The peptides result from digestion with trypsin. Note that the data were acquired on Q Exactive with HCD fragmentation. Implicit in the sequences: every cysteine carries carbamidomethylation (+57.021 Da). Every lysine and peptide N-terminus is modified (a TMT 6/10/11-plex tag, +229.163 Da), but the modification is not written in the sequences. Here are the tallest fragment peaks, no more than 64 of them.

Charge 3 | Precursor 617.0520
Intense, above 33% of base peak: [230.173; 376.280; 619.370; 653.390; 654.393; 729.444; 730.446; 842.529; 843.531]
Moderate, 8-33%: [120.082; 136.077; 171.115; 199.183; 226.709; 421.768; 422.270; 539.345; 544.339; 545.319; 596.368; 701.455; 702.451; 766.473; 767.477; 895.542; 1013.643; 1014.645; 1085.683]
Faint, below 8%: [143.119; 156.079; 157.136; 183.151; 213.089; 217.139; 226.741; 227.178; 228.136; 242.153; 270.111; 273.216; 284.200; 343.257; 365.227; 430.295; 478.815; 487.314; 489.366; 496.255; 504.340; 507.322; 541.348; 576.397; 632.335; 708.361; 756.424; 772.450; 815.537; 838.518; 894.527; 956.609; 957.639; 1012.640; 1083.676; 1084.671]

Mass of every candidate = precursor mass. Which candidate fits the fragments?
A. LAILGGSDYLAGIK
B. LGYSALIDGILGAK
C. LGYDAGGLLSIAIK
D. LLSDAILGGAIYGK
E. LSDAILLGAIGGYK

The answer is E, LSDAILLGAIGGYK.

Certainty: 0.99
Fragment matches: 376.28 = y1, 539.35 = y2, 596.37 = y3, 653.39 = y4, 766.47 = y5, 894.53 = y7, 343.26 = b1, 430.30 = b2, 545.32 = b3, 729.44 = b5, 842.53 = b6, 1012.64 = b8, 1083.68 = b9, 701.46 = a5, 228.14 = int IGG, 242.15 = int LGA, 284.20 = int LLG, 136.08 = imm Y, 230.17 = tag ion